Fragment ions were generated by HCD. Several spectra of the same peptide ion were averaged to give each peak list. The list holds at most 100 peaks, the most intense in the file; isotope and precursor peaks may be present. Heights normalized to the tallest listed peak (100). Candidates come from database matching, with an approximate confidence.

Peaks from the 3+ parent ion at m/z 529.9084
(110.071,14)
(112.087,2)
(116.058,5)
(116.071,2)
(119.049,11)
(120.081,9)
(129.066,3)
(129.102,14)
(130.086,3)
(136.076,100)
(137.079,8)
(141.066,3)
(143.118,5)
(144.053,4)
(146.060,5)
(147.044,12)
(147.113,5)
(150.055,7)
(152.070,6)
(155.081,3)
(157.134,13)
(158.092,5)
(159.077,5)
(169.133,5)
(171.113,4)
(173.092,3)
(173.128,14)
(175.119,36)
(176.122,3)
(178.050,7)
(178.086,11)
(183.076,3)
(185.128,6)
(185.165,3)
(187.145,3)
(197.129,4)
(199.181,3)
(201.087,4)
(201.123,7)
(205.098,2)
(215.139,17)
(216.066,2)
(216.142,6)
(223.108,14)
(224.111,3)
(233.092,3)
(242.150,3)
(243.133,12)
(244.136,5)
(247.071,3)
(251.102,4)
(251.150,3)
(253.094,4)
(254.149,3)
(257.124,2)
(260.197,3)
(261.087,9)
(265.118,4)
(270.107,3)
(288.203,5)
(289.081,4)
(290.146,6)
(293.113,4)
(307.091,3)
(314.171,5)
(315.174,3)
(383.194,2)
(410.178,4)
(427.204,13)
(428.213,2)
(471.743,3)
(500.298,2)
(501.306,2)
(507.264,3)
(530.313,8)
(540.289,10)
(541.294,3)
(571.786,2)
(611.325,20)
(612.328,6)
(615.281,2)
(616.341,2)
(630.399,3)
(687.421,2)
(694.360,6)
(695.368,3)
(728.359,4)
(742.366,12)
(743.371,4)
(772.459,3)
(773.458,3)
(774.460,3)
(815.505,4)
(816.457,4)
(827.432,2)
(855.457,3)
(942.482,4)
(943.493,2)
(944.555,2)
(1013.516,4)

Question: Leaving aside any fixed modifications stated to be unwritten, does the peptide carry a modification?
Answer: Yes. Present: dioxidation on Y3.

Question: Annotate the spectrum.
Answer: 175.119 y1 +R, 290.146 y2 +D, 427.204 y3 +H, 540.289 y4 +L, 611.325 y5 +A, 742.366 y6 +M, 855.457 y7 +L, 942.482 y8 +S, 471.743 y8^2+, 1013.516 y9 +A, 507.264 y9^2+, 571.786 y10^2+ +E, 251.102 b2 +YS, 158.092 y1-17, 410.178 y3-17, 205.098 y3-18^2+, 233.092 b2-18, 223.108 a2, 141.066 internal AS-18, 157.134 internal AL-28, 159.077 internal AS, 173.092 internal EA-28, 173.128 internal SL-28, 183.076 internal EA-18, 185.128 internal AL, 201.087 internal EA, 201.123 internal SL, 251.150 internal LH, 253.094 internal HD, 110.071 immonium H, 112.087 immonium R-17, 136.076 immonium Y, 137.079 immonium Y isotope, 176.122 y1 isotope, 224.111 a2 isotope, 428.213 y3 isotope, 541.294 y4 isotope, 612.328 y5 isotope, 743.371 y6 isotope, 943.493 y8 isotope

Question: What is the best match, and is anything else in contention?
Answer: YSY(diox)EASLMALHDR (confidence 0.99)

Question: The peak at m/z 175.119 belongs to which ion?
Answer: The m/z 175.119 peak is y1, meaning the last residue (R), charge 1+.

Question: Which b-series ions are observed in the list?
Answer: b2.

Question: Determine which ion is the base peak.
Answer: At m/z 136.076 the ion is immonium Y, which denotes the immonium ion of tyrosine.